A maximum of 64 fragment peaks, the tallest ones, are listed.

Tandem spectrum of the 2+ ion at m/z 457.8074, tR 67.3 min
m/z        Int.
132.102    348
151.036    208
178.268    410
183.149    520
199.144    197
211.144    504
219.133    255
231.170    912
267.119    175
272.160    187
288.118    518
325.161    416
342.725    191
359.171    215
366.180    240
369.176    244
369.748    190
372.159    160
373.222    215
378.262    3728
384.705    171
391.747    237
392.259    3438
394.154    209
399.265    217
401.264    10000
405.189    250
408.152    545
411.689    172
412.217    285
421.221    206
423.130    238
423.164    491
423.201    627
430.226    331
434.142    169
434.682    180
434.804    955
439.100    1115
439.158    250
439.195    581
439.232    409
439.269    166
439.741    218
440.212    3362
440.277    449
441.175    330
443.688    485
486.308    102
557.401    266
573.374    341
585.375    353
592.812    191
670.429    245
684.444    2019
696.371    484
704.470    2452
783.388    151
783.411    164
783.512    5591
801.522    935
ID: LPFKVVVI
Estimated probability: 99%
Mods: none
Formula: C47H79N9O9
Share of listed intensity explained: 57%
Bond coverage: 7 of 7
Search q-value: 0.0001
Measured neutral mass: 913.600 Da
Peak identities: 401.264 = y7^2, 783.512 = b7, 392.259 = b7^2, 704.470 = y6, 684.444 = b6, 801.522 = y7, 231.170 = y2, 183.149 = a2, 211.144 = b2, 585.375 = b5, 132.102 = y1, 557.401 = y5, 670.429 = PFKVVV internal, 373.222 = PFK internal, 199.144 = VV internal, 342.725 = b6^2, 486.308 = b4

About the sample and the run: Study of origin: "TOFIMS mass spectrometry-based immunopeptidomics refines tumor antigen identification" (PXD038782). Sample source (organism): Homo sapiens. Note that the peptides were measured with no protease digestion. Frag. method: CID.